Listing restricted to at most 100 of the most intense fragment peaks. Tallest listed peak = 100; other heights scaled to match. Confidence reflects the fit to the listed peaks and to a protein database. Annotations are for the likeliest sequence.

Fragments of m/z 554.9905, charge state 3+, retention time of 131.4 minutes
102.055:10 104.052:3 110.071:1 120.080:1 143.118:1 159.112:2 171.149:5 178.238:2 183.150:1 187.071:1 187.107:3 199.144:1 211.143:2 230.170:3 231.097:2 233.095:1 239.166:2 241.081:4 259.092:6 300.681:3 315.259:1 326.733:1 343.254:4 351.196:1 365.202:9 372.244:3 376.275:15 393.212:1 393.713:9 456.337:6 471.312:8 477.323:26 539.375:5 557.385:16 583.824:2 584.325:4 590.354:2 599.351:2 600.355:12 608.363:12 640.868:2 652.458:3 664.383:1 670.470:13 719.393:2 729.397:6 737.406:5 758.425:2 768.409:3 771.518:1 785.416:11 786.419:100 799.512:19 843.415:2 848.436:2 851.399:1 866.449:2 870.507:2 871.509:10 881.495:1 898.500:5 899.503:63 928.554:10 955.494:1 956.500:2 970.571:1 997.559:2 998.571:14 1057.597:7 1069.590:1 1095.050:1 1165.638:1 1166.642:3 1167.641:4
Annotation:
- 102.055: Imm-E
- 230.170: whole tag
- 239.166: y_2++
- 315.259: a_1
- 343.254: b_1
- 376.275: y_1
- 456.337: b_2
- 477.323: y_2
- 539.375: b_3-H2O
- 557.385: b_3
- 771.518: a_5
- 799.512: b_5
- 928.554: b_6
- 1057.597: b_7
Proposed peptide: [+229.1629]-LITQ[+0.9840]LEEETK[+229.1629] (tentative); else [+229.1629]-LITLQ[+0.9840]EEETK[+229.1629] (tentative)
Neutral mass: 1661.950 Da

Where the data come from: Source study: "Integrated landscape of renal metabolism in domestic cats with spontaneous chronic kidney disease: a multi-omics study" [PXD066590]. Derived from Felis catus. Sample details: material: kidney medulla. The digestion used trypsin. Instrument | Orbitrap Fusion Lumos.